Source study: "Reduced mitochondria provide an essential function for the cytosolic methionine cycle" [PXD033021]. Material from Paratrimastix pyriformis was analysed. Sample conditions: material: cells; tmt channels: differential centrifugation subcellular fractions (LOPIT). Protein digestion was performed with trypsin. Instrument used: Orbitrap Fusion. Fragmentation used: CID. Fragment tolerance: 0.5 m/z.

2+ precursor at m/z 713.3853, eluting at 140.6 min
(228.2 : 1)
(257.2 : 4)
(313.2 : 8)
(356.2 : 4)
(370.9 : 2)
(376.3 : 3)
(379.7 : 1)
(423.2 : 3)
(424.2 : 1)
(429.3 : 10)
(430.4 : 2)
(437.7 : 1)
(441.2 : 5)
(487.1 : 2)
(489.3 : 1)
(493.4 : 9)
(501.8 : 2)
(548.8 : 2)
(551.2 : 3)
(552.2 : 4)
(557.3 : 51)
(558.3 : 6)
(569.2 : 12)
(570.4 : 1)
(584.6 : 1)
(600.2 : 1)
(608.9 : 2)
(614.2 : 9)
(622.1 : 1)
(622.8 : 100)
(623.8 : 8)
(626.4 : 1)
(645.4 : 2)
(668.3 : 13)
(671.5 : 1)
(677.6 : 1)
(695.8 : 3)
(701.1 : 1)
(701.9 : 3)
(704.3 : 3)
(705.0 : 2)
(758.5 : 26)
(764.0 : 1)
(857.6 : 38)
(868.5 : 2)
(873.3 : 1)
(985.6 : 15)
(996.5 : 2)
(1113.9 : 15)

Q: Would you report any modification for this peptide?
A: Yes. What should be reported: a TMT 6/10/11-plex tag on the N-terminus.

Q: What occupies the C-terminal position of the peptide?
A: Tyrosine, i.e. Y.

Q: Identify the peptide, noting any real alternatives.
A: (tmt)-SIQSIVQQMY
Chance of being right: 99%

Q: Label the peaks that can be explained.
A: [(313.2, "y2"), (441.2, "y3"), (569.2, "y4"), (668.3, "y5"), (868.5, "y7"), (758.5, "b5"), (857.6, "b6"), (985.6, "b7"), (1113.9, "b8"), (423.2, "y3-18"), (551.2, "y4-18"), (552.2, "y4-17"), (704.3, "precursor-18(2+)")]

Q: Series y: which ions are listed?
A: y2, y3, y4, y5 and y7.

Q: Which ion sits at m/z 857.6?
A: The ion observed at m/z 857.6 is b6. It represents the first 6 residues (SIQSIV), charge 1+.

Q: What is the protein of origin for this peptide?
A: Tryptophanase (PAPYR_1484, A0ABQ8UYJ3), residues 305 to 314.

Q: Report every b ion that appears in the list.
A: b5, b6, b7 and b8.